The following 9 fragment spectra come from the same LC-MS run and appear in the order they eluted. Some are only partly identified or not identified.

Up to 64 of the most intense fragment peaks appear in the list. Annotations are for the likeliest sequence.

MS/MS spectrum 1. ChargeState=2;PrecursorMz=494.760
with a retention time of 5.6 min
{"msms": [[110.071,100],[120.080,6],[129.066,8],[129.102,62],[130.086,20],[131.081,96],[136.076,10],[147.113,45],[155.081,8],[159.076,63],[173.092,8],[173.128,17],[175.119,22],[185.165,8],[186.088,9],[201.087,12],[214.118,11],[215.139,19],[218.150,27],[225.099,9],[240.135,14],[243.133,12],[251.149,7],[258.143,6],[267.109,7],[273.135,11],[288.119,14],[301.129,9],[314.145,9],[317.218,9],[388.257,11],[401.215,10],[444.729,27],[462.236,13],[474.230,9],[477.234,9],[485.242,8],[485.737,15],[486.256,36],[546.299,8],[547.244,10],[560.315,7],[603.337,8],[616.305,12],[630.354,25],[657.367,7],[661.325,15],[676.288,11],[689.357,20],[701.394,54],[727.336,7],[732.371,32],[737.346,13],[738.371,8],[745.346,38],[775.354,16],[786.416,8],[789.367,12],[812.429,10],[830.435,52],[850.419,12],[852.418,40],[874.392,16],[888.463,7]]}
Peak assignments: y1 at 147.113; y2 at 218.150; y3 at 317.218; y4 at 388.257; y6 at 630.354; y7 at 701.394; y8 at 830.435; b2 at 159.076; b3 at 288.119; y1-H2O at 129.102; y1-NH3 at 130.086; y8-H2O at 812.429; a2 at 131.081; int. ANQ at 314.145
Leading candidate: SAEANQAVAK
Probability correct: 0.99
Mods: none
Elemental formula: C40H69N13O16
Stretches of unproven order: S1-A2, N5-Q6

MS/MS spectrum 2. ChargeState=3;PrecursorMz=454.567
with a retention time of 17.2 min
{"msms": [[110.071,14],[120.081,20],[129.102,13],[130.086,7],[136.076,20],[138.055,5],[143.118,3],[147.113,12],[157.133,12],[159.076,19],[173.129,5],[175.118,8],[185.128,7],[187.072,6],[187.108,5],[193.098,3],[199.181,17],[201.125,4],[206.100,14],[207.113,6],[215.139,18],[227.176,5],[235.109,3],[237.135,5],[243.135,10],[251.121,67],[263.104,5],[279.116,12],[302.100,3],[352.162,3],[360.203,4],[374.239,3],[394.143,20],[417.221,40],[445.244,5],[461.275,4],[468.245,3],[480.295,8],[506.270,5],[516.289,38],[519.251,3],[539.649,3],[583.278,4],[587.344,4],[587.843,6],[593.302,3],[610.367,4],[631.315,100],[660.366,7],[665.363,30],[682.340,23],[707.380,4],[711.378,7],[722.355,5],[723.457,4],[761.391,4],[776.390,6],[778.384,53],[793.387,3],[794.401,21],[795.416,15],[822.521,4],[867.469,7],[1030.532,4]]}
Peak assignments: y1 at 147.113; y6 at 711.378; y8 at 867.469; y9 at 1030.532; b2 at 185.128; y1-H2O at 129.102; y1-NH3 at 130.086; y2-NH3 at 201.125; a2 at 157.133; imm. H at 110.071; imm. Y at 136.076
Leading candidate: LAM(ox)YGVDLHQAK
Probability correct: 0.70

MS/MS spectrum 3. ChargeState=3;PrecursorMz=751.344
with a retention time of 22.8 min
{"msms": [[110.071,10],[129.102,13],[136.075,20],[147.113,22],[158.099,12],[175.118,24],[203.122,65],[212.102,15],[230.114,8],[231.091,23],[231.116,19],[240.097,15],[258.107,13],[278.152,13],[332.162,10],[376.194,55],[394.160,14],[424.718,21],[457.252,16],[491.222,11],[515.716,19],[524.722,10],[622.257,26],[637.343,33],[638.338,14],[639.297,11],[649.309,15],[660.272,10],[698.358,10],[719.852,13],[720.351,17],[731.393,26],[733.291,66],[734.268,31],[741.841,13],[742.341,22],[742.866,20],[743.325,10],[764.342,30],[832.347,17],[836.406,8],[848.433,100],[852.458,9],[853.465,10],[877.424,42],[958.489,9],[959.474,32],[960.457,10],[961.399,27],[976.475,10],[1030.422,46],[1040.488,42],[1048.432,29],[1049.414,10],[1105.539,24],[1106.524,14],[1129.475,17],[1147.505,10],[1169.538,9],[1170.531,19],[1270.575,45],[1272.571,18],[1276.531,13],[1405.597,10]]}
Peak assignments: y1 at 147.113; y2 at 278.152; y5 at 637.343; y6++ at 376.194; y7 at 848.433; y7++ at 424.718; y8 at 976.475; y9 at 1105.539; b6 at 660.272; b8 at 832.347; b9 at 961.399; b10 at 1048.432; b10++ at 524.722; b11 at 1147.505; b12 at 1276.531; y1-H2O at 129.102; y8-NH3 at 959.474; b7-H2O at 743.325; b10-H2O at 1030.422; b10-H2O++ at 515.716; b11-H2O at 1129.475; imm. H at 110.071; imm. Y at 136.075
Leading candidate: STNHGYTAESVEQPNPYVMK
Probability correct: 0.99
Mods: none
Elemental formula: C97H146N26O34S
Stretches of unproven order: S1-Y6, T7-A8, P16-V18

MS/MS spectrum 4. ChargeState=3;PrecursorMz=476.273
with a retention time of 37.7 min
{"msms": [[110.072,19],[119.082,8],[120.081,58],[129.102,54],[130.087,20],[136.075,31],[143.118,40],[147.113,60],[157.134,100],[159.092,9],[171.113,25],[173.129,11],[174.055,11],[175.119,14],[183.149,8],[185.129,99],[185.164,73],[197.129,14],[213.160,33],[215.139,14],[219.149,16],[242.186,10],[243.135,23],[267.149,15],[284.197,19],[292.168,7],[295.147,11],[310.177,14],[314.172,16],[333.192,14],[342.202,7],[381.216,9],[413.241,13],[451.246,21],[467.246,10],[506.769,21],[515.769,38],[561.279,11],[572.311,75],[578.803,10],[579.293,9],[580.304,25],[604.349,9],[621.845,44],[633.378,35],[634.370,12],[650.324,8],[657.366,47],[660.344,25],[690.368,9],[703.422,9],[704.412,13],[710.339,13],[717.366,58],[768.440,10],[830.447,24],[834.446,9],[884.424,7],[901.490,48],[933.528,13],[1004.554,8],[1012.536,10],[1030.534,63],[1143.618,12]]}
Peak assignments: y1 at 147.113; y2 at 310.177; y3 at 381.216; y5 at 580.304; y6 at 717.366; y7 at 830.447; y8 at 901.490; y8++ at 451.246; y9 at 1030.534; y9++ at 515.769; y10 at 1143.618; y10++ at 572.311; y11++ at 621.845; y12++ at 657.366; b2 at 185.129; b3 at 284.197; y1-H2O at 129.102; y1-NH3 at 130.087; y9-H2O++ at 506.769; a2 at 157.134; int. AV-CO at 143.118; int. AV at 171.113; int. VI-CO at 185.164; int. VI at 213.160; int. IE-CO at 215.139; int. IE at 243.135; int. IEA at 314.172; int. VIE at 342.202; int. AVIE at 413.241; imm. H at 110.072; imm. Y at 136.075
Leading candidate: IAVIEALHQAAYK
Probability correct: 0.99
Mods: none
Elemental formula: C66H107N17O18
Stretches of unproven order: Q9-A10

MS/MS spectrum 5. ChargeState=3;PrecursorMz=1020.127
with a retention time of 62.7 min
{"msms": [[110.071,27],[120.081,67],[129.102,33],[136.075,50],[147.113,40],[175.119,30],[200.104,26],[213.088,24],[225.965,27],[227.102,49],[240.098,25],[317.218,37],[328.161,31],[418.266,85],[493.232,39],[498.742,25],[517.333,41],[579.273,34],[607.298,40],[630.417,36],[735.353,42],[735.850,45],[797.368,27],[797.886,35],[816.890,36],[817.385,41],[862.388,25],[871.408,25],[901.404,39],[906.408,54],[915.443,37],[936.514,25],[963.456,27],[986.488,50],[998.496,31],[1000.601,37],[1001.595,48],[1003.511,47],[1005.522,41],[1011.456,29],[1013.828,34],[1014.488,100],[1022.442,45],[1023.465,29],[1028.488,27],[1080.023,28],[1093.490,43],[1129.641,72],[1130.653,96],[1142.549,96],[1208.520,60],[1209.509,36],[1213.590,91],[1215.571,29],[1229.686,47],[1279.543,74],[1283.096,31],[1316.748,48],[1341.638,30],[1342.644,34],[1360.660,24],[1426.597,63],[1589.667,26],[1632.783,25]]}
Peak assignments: y1 at 175.119; y4 at 579.273; y8 at 1022.442; y9 at 1093.490; y10 at 1208.520; y11 at 1279.543; y12 at 1426.597; y13 at 1589.667; b7 at 901.404; b8 at 1014.488; b9 at 1142.549; b10 at 1213.590; b10++ at 607.298; b11 at 1341.638; b12++ at 735.353; b13 at 1632.783; b13++ at 816.890; b8-H2O++ at 498.742; a8 at 986.488; int. QAQ at 328.161; imm. F at 120.081; imm. Y at 136.075; b12++ 13C at 735.850; b13++ 13C at 817.385; b11 13C at 1342.644
Leading candidate: (cam)-RQDLEDSLQAQQYFADANEAESWMR
Probability correct: 0.25
Could also be: RQDLE(cam)DSLQAQQYFADANEAESWMR (0.10); RQDLED(cam)SLQAQQYFADANEAESWMR (0.10); RQD(cam)LEDSLQAQQYFADANEAESWMR (0.10)

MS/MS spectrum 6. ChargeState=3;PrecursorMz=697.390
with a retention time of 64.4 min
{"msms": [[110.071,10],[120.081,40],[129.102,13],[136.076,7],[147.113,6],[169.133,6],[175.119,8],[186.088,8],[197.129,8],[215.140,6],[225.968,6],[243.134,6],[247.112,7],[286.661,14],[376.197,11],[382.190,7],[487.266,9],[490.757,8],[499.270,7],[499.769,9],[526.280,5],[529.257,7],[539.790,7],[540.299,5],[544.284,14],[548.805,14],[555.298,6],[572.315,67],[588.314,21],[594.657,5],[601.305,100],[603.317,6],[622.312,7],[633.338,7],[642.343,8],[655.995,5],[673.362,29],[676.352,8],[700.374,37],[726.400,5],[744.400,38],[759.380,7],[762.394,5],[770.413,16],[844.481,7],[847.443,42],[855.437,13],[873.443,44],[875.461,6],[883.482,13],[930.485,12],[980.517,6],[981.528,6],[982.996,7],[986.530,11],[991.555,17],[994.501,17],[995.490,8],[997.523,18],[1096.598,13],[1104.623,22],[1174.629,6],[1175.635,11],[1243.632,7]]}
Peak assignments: y1 at 175.119; y4 at 376.197; y6 at 572.315; y6++ at 286.661; y7 at 673.362; y8 at 744.400; y9 at 873.443; y10 at 986.530; b8 at 844.481; b9 at 991.555; b10 at 1104.623; y9-H2O at 855.437; imm. F at 120.081
Leading candidate: TKIETITGFLIEATPVGGSR
Probability correct: 0.90
Mods: none
Elemental formula: C93H156N24O30
Stretches of unproven order: T1-G8, P15-V16, G17-S19

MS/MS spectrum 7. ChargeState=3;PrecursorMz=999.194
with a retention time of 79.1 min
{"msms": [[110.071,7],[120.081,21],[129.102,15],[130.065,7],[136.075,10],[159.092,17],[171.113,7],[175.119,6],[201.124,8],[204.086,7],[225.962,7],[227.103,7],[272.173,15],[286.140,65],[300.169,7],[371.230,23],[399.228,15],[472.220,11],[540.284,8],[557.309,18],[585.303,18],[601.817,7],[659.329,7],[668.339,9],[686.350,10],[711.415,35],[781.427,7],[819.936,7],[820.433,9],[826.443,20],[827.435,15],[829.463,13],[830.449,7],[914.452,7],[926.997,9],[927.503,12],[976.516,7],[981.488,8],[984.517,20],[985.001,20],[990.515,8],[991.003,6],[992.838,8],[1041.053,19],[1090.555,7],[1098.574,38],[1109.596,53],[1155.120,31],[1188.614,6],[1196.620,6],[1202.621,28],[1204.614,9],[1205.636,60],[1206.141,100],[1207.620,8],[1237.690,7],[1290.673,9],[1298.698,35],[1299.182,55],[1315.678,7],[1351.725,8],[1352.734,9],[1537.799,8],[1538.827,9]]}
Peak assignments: y1 at 175.119; y2 at 272.173; y7 at 711.415; y8 at 826.443; y11 at 1109.596; y12 at 1237.690; y13 at 1351.725; y14 at 1537.799; y15++ at 819.936; y17++ at 926.997; y18++ at 984.517; y19++ at 1041.053; y20++ at 1098.574; y21++ at 1155.120; y22++ at 1205.636; b2 at 171.113; b3 at 286.140; b4 at 399.228; b5 at 585.303; b6 at 686.350; b8 at 914.452; y22-H2O++ at 1196.620; b6-H2O at 668.339; b7-H2O at 781.427; a4 at 371.230; a5 at 557.309; precursor-H2O+++ at 992.838; int. LW at 300.169; int. GDLW at 472.220; imm. W at 159.092; y15++ 13C at 820.433; y17++ 13C at 927.503; y22++ 13C at 1206.141; y13 13C at 1352.734
Leading candidate: LGDLWTLDIDTLTWNKPSVN(deam)GTAPLPR picked at isotope +1
Probability correct: 0.90
Mods: deamidation on N20
Elemental formula: C136H212N34O42
Stretches of unproven order: L1-G2, T11-L12, P17-V19, G21-L25

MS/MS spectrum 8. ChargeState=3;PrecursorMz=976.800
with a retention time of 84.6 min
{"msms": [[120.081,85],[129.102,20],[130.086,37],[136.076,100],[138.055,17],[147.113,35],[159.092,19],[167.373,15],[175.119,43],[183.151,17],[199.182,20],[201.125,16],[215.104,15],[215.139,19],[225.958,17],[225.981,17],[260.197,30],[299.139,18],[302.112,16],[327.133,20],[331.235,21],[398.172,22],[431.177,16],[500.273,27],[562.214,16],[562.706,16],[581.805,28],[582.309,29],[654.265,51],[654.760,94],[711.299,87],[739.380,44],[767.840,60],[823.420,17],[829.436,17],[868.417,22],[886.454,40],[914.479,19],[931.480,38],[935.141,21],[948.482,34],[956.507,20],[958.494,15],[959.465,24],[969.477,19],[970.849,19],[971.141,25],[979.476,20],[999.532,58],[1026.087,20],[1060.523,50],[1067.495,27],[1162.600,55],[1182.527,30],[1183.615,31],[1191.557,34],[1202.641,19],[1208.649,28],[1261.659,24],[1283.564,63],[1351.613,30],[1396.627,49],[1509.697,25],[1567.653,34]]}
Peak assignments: y1 at 147.113; y2 at 260.197; y3 at 331.235; y8 at 931.480; y9 at 1060.523; y10 at 1191.557; y11 at 1351.613; y13 at 1567.653; b7 at 739.380; b8 at 886.454; b9 at 999.532; b10 at 1162.600; b11 at 1261.659; y1-H2O at 129.102; y1-NH3 at 130.086; imm. F at 120.081; imm. Y at 136.076
Leading candidate: GPQM(ox)PLVFLYVVDTC(cam)MEDEDLQALK picked at isotope +1
Probability correct: 0.80
Could also be: GP(ox)QMPLVFLYVVDTC(cam)MEDEDLQALK picked at isotope +1 (0.15)

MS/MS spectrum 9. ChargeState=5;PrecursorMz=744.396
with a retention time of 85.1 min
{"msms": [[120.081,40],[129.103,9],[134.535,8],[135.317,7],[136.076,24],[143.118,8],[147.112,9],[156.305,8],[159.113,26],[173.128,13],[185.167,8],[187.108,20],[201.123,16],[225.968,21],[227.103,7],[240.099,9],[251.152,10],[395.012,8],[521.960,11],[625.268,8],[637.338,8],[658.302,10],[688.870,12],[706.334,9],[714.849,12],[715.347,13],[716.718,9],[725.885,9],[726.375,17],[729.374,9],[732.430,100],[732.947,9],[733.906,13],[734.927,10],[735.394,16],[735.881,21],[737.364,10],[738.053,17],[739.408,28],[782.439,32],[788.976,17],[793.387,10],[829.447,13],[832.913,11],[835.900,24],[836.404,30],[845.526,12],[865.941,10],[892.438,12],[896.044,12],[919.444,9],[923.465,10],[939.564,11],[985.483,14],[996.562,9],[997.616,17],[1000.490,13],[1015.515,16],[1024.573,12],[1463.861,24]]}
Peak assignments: y1 at 147.112; y13++ at 733.906; y14++ at 782.439; y14+++ at 521.960; b11++ at 658.302; b12++ at 714.849; b14++ at 835.900; b15++ at 892.438; b17++ at 985.483; y1-H2O at 129.103; b12-NH3++ at 706.334; b16-NH3++ at 919.444; imm. F at 120.081; b12++ 13C at 715.347; b14++ 13C at 836.404
Leading candidate: FHLDHHDNDLALLELADALPFGPALIHLC(cam)LPTK picked at isotope +1
Probability correct: 0.65

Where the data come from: Sample organism: Scophthalmus maximus. Protein cleavage by trypsin. Fragment spectra were generated by HCD and measured on Q Exactive HF.